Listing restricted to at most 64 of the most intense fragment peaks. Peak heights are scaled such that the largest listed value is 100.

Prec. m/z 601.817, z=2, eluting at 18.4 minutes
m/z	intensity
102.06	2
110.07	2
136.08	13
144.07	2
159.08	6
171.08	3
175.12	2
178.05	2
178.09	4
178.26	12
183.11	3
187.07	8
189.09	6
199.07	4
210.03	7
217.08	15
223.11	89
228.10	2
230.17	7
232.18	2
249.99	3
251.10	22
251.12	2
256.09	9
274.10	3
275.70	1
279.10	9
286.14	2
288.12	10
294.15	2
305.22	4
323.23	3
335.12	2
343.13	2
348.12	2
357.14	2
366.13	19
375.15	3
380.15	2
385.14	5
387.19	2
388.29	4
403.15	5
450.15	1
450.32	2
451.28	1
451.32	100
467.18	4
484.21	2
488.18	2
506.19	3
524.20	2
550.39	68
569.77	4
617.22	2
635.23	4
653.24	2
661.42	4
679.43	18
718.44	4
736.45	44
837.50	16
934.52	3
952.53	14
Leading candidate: SYDTGEVK[TMTpro]
Posterior probability: 0.99
Share of listed intensity explained: 85%; Cleavages seen: 6 of 7; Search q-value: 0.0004; Taxon: Mus musculus; Measured neutral mass: 1201.619 Da; Order taken from the database: S1-Y2
Annotated peaks:
451.32 y1
223.11 a2
550.39 y2
736.45 y4
251.10 b2
366.13 b3
679.43 y3
837.50 y5
217.08 DT internal
952.53 y6
136.08 immonium Y
288.12 TGE internal
279.10 YD internal
256.09 DTG-H2O internal
187.07 GE internal
189.09 DT-CO internal
159.08 TG internal
403.15 DTGE internal
661.42 y3-H2O
635.23 b6-H2O
718.44 y4-H2O
467.18 b4
199.07 DT-H2O internal
305.22 whole tag
274.10 DTG internal
934.52 y6-H2O
506.19 b5-H2O
653.24 b6
286.14 GEV internal
387.19 TGEV internal
102.06 immonium E
524.20 b5
348.12 b3-H2O
380.15 YDT internal

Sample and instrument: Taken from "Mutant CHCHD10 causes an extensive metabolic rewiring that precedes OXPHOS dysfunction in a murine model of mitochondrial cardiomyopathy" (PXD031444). The analysed material came from Mus musculus. Recorded for this sample: material: heart. enzyme=trypsin. Instrument = Orbitrap Fusion Lumos; fragmentation = HCD.